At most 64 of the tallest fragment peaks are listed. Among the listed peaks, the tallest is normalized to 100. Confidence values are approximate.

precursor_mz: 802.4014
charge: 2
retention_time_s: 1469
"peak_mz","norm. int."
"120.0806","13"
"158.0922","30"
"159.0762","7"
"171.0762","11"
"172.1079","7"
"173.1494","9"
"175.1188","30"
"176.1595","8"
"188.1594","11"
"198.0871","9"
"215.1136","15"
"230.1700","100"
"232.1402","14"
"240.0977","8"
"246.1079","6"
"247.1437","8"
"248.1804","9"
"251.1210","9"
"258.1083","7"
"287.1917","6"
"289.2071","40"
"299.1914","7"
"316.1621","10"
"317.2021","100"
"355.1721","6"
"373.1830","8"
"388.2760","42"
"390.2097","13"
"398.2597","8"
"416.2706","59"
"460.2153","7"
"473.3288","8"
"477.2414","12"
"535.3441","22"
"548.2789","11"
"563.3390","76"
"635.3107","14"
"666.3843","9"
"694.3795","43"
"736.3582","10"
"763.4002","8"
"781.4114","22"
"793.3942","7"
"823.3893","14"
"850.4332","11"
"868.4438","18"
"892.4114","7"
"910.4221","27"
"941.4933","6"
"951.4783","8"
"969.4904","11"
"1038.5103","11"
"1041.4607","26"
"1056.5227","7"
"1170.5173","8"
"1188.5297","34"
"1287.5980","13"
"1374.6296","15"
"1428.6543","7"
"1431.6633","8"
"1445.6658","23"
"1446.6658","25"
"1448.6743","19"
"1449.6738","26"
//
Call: (+229.16)-SVFMSSTSASGTGR (near certain)
Elemental formula: C63[13C]4H111N18[15N]O24S | Mass error: +0.5 ppm | Share of listed intensity explained: 80% | Cleavages seen: 12 of 13 | Residues the ladder does not order: G11-T12
Matched peaks:
* 120.0806 = F immonium
* 158.0922 = y1-NH3
* 159.0762 = internal SA
* 175.1188 = y1
* 215.1136 = y2-NH3
* 230.1700 = tag ion
* 232.1402 = y2
* 246.1079 = internal SAS
* 247.1437 = internal VF
* 289.2071 = a1
* 316.1621 = y3-NH3
* 317.2021 = b1
* 373.1830 = y4-NH3
* 388.2760 = a2
* 390.2097 = y4
* 398.2597 = b2-H2O
* 416.2706 = b2
* 460.2153 = y5-NH3
* 477.2414 = y5
* 535.3441 = a3
* 548.2789 = y6
* 563.3390 = b3
* 635.3107 = y7
* 666.3843 = a4
* 694.3795 = b4
* 736.3582 = y8
* 763.4002 = b5-H2O
* 781.4114 = b5
* 793.3942 = parent-H2O(2+)
* 823.3893 = y9
* 850.4332 = b6-H2O
* 868.4438 = b6
* 892.4114 = y10-H2O
* 910.4221 = y10
* 941.4933 = a7
* 951.4783 = b7-H2O
* 969.4904 = b7
* 1038.5103 = b8-H2O
* 1041.4607 = y11
* 1056.5227 = b8
* 1170.5173 = y12-H2O
* 1188.5297 = y12
* 1287.5980 = y13

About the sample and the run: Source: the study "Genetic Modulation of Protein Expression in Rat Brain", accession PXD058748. Derived from Rattus norvegicus. Sample details: material: whole brain. The digesting enzyme was trypsin. The mass spectrometer used was Orbitrap Fusion, with HCD as the fragmentation method.